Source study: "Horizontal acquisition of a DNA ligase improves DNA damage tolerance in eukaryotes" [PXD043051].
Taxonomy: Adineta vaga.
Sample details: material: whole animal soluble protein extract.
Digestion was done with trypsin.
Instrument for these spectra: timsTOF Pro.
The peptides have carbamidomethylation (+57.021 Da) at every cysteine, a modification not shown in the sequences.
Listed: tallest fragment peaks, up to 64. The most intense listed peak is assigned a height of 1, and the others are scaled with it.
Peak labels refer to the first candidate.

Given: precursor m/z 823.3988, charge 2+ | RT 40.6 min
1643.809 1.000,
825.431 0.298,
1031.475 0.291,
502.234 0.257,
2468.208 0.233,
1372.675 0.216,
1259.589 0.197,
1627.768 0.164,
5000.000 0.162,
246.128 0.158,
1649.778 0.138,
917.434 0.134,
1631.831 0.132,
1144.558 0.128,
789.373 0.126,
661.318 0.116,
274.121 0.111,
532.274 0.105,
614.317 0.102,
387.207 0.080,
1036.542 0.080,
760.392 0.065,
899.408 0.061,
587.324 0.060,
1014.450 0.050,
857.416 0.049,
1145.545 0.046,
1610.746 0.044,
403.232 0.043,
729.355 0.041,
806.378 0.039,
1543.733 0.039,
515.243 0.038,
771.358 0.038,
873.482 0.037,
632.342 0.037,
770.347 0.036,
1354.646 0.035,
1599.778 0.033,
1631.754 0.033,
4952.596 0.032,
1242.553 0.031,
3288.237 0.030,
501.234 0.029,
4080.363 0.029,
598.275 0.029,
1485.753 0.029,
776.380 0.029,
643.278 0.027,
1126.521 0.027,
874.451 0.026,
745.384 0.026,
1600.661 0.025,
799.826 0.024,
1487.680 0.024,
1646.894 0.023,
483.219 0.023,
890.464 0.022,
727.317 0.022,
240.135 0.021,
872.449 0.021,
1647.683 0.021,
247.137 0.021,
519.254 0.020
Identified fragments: y3 +QQK = 403.23 | y4 +E = 532.27 | y5 +E = 661.32 | y6 +Q = 789.37 | y7 +Q = 917.43 | y8 +N = 1031.48 | y9 +L = 1144.56 | y10 +D = 1259.59 | y11 +I = 1372.68 | y12 +I = 1485.75 | b2 +CI = 274.12 | b3 +I = 387.21 | b4 +D = 502.23 | b6 +LN = 729.36 | b7 +Q = 857.42 | y4-17 = 515.24 | y6-18 = 771.36 | y8-17 = 1014.45 | y10-17 = 1242.55 | y11-18 = 1354.65 | a2 = 246.13
Best candidate: CIIDLNQQEEQQK
Estimated confidence: almost certain, 99%
PTMs: only the fixed ones; Elemental formula: C67H112N20O26S; Cleavages seen: 10 of 12; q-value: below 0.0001; Measured neutral mass: 1644.783 Da; Stretches of unproven order: Q11-K13